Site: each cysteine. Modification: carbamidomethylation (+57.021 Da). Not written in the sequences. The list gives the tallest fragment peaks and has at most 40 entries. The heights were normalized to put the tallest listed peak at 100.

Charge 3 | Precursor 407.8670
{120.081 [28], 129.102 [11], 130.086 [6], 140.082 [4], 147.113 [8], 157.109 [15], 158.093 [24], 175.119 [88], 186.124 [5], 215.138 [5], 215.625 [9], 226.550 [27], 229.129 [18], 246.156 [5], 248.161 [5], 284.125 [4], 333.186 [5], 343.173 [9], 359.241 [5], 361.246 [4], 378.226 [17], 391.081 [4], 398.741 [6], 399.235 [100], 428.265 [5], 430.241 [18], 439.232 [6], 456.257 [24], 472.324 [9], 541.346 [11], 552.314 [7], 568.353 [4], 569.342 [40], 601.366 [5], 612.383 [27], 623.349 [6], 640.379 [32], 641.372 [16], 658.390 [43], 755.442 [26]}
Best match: GKGDASEFPASR
ID confidence: high, 90%
Error: +0.5 ppm | From protein: Uncharacterized protein (FOMPIDRAFT_97285, S8ECV4) | Location: 848-859 | Observed mass: 1220.579 Da
Labelled peaks:
F immonium 120.081
y1-H2O 157.109
y1-NH3 158.093
y1 175.119
b2 186.124
y4^2 215.625
y3 333.186
y4 430.241

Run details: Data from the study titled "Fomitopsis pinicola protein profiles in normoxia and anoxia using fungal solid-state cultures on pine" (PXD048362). Organism(s): Fomitopsis pinicola. Protease used: trypsin. Which instrument? Orbitrap Exploris 480.